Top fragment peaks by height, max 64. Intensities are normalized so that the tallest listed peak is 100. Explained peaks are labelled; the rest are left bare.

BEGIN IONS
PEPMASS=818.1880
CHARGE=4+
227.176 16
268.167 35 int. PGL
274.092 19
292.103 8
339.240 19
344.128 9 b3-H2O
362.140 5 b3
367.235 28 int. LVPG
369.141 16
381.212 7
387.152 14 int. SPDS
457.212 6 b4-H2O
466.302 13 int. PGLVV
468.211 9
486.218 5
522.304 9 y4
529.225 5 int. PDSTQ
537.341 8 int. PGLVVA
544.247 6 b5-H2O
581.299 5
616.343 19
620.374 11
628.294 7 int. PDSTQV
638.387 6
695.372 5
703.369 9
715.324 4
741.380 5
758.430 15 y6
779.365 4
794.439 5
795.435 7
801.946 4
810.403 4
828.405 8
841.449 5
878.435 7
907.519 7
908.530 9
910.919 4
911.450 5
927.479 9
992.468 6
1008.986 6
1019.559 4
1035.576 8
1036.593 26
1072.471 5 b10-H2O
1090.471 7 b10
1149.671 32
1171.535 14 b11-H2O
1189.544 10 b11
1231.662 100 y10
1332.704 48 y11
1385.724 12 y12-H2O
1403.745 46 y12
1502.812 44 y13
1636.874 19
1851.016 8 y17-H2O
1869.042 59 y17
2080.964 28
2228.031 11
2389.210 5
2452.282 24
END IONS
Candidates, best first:
1) EMTISPDSTQVLVPGLVVATPYNVHVYALR, probable
Elemental formula: C148H237N37O44S; Calculated mass: 3268.7166 Da; Mass error: +1.9 ppm; Protein match: Fibronectin (fn1b, A2CEW3); Residues: 1875-1904; Protein's organism: Danio rerio; Order not shown by the fragments: E1-T3, I4-Q10, L12-V13, P14-V17, P21-V24, H25-V26, Y27-R30

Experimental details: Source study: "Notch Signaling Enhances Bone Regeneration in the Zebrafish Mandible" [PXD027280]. This sample is of Danio rerio origin. Conditions of this sample: material: regenerating mandible tissue. The protease here was trypsin. Tandem mass spectra were obtained on Q Exactive HF. Fragment peaks have been charge-reduced to 1+ wherever their charge could be determined.